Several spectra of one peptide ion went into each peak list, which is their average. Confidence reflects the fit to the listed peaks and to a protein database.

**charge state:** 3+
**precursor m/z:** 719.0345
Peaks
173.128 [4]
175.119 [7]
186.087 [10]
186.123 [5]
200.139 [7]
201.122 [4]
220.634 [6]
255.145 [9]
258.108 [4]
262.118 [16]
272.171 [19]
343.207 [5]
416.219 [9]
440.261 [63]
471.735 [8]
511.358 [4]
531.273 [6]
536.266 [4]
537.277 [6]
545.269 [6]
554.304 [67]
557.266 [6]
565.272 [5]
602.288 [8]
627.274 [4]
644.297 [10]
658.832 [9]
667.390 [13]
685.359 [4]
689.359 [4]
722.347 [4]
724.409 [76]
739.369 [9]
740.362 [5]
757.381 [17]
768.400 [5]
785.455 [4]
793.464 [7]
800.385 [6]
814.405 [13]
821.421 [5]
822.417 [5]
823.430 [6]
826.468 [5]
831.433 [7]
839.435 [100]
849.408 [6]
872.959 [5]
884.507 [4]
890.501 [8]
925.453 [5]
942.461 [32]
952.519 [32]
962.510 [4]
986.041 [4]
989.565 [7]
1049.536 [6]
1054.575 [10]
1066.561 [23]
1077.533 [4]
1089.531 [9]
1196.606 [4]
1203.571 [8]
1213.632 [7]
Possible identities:
1. AADNK(+57.02)SLGQFNLDGINPAPR	tentative
2. (+57.02)-AADNKSLGQFNLDGINPAPR	doubtful
3. AAD(+57.02)NKSLGQFNLDGINPAPR	doubtful
The doubt is over which residue is modified.
Protein match: Chaperone protein DnaK (dnaK, P0A6Y8)
Residues: 448-467
Protein's organism: Escherichia coli
Peak labels for the leading candidate: int. SL-CO (173.13), y1 (175.12), int. GQ (186.09), int. SL (201.12), y4 2+ (220.63), y2-NH3 (255.15), b3 (258.11), int. FN (262.12), y2 (272.17), y3 (343.21), y4 (440.26), b9 2+ (471.74), b10-H2O 2+ (536.27), y5-NH3 (537.28), b10 2+ (545.27), y5 (554.30), b5 (557.27), b11 2+ (602.29), b6-NH3 (627.27), b6 (644.30), b12 2+ (658.83), y6 (667.39), y7 (724.41), b7-H2O (739.37), b7-NH3 (740.36), b7 (757.38), b8 (814.41), y8-H2O (821.42), y8-H2O isotope (822.42), y8 (839.44), b16-H2O 2+ (849.41), b9 (942.46), y9 (952.52), y10-NH3 (1049.54), y10 (1066.56), b10 (1089.53), y11-NH3 (1196.61), b11 (1203.57), y11 (1213.63)

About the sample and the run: The sample was taken from Escherichia coli. Acquired with HCD fragmentation.